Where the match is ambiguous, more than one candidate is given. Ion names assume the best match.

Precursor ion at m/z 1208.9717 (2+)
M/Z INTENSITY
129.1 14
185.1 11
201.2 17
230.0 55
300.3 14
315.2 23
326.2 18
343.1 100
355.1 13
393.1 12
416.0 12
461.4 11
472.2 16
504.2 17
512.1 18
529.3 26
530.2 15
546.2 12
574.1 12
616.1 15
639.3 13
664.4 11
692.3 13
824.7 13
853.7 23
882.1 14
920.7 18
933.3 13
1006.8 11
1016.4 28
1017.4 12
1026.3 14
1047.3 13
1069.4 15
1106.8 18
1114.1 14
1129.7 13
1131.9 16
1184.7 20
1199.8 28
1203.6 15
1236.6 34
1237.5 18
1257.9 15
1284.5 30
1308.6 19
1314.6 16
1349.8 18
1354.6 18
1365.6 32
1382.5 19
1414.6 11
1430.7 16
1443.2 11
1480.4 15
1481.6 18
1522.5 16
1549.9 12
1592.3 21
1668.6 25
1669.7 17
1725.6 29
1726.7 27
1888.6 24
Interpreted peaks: y8 1016.4, y10 1236.6, y11 1365.6, y12 1480.4, y14 1668.6, y15 1725.6, y16 1888.6, b2 230.0, b3 343.1, b5 529.3, b6 692.3, b3-NH3 326.2, b5-NH3 512.1, a3 315.2, a6 664.4, parent-H2O++ 1199.8, y8 13C 1017.4, y10 13C 1237.5, y14 13C 1669.7, y15 13C 1726.7
Possible peptides:
#1 NDLADYGGMDEGYGREFDDFM (prob. 90%)
Elemental formula: C103H141N25O39S2
Share of listed intensity explained: 45%
Bonds covered: 9 of 20
Measured neutral mass: 2415.929 Da
Order taken from the database: N1-D2, A4-D5, G8-M9, G12-Y13, G14-M21

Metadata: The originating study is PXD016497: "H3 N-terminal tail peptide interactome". Species of origin: Xenopus laevis. Cleavage enzyme: trypsin. Acquisition details: instrument Orbitrap Fusion, fragmentation HCD. Fragment masses are of low resolution, good to about 0.5 m/z.